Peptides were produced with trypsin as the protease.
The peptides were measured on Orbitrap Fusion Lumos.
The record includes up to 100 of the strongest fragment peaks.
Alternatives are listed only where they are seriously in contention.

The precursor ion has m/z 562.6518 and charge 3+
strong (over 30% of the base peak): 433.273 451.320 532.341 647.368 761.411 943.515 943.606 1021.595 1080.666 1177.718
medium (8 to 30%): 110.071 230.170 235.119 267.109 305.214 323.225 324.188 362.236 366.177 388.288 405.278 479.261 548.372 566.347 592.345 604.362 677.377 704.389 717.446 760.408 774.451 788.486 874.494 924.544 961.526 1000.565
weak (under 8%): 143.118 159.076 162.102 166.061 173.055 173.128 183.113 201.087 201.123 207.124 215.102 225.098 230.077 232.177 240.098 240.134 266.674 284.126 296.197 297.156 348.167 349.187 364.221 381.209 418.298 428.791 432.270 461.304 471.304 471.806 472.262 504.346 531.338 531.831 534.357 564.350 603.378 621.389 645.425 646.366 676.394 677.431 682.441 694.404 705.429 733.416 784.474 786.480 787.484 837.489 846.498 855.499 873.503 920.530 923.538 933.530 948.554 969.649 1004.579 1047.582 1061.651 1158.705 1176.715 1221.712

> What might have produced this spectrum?
* HEVLLISAEQDK[TMTpro] (almost certain)

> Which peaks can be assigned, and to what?
imm. H (110.071), b4++ (240.134), b2 (267.109), intact tag (305.214), b3-H2O (348.167), b3 (366.177), y1 (451.320), b4 (479.261), a5 (564.350), y2 (566.347), b5 (592.345), y3-H2O (676.394), y3-NH3 (677.377), a6 (677.431), y3 (694.404), b6 (705.429), b7-H2O (774.451)

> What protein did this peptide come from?
Vigilin (Hdlbp, Q8VDJ3), residues 210 to 221.